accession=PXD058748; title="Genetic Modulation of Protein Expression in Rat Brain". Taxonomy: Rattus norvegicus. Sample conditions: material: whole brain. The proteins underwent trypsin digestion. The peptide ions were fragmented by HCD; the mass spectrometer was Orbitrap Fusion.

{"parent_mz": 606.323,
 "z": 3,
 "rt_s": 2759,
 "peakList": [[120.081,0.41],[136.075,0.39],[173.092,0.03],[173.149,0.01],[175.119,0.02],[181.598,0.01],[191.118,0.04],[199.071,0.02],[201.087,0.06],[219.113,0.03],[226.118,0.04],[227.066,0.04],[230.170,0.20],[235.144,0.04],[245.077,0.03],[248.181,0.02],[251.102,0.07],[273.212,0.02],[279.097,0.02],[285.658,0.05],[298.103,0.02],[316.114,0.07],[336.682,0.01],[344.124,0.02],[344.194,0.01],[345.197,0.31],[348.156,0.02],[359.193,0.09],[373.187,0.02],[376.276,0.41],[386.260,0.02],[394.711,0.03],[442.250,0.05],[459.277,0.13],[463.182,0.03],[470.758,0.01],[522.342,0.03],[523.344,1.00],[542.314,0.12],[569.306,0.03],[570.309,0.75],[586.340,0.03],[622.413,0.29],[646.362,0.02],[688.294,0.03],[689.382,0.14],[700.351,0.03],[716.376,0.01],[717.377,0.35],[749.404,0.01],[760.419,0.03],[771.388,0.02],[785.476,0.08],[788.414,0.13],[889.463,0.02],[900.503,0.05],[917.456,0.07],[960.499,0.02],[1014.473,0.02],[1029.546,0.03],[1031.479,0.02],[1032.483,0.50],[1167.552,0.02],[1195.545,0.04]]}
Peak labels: y1 (376.276), y2 (523.344), y3 (622.413), y4 (785.476), y5 (900.503), y6 (1029.546), b1 (345.197), b2 (442.250), b3 (570.309), b4 (717.377), b5 (788.414), b6 (917.456), b7 (1032.483), b8 (1195.545), b4-17 (700.351), b5-17 (771.388), b7-18 (1014.473), a3 (542.314), a4 (689.382), a5 (760.419), a6 (889.463), a8 (1167.552), int. AE-28 (173.092), int. FA-28 (191.118), int. AE (201.087), int. FA (219.113), int. PQ (226.118), int. ED-18 (227.066), int. ED (245.077), int. DY-28 (251.102), int. DY (279.097), int. AED-18 (298.103), int. AED (316.114), int. FAE (348.156), int. PQF (373.187), int. FAED (463.182), int. PQFAED (688.294), immonium F (120.081), immonium Y (136.075), tag ion (230.170)
Proposed sequence: [TMT6plex]-DPQFAEDYVFK[TMT6plex] [0.99]
Modifications: a TMT 6/10/11-plex tag on the N-terminus and a TMT 6/10/11-plex tag on K11 | Molecular formula: C80[13C]8H127N15[15N]2O24 | Matched intensity: 90% | Backbone bonds with an ion: 10 of 10 | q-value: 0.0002 | Residues whose order the peaks leave open: none